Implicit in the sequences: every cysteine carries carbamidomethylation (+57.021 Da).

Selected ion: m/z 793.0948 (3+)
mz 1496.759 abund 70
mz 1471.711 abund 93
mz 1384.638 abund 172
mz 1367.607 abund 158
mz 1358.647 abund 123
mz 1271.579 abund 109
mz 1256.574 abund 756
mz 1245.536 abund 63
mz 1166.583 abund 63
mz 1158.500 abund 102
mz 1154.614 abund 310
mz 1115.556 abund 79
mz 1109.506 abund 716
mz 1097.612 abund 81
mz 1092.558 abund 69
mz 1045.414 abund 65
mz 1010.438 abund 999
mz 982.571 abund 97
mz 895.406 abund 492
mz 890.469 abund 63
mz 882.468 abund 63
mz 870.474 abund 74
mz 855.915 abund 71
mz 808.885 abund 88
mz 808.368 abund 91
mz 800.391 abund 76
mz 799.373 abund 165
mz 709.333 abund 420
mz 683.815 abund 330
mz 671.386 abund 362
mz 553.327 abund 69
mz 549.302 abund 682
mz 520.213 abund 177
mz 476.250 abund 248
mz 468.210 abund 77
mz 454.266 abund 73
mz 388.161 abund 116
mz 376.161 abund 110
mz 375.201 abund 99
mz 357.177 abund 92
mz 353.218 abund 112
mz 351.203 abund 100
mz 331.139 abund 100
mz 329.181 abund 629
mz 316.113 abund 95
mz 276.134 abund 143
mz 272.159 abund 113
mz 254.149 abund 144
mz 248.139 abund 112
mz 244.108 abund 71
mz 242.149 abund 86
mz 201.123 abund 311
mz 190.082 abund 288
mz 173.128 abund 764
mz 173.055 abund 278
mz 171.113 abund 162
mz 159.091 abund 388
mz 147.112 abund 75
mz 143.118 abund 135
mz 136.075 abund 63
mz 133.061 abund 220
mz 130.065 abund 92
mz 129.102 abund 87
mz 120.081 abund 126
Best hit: QDLQIVAINDLGDSSINAHLLK
How sure: 90%
Alternative assignments: n/a
Precursor error: -1.0 ppm
Explained intensity: 18%
Bond coverage: 7 of 21
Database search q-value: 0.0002
Observed mass: 2376.263 Da
Order not shown by the fragments: Q1-L3, Q4-I5, V6-I8, N9-L11, S14-L21
Identified fragments: y1 147.112; y9 982.571; y10 1097.612; y10++ 549.302; y11 1154.614; y14 1496.759; y17++ 890.469; b3 357.177; y1-H2O 129.102; b4-NH3 468.210; b10-H2O 1092.558; a3 329.181
Likely co-fragmented peptide: SIQFVDWCPTGFK (2+, m/z 792.88): b2 201.123; y3 351.203; b4 476.250; y6 709.333; y7 895.406; y8 1010.438; y9 1109.506; y10 1256.574; y11 1384.638

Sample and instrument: The digestion used trypsin. The measurements used LTQ Orbitrap Elite as the mass spectrometer and HCD for fragmentation.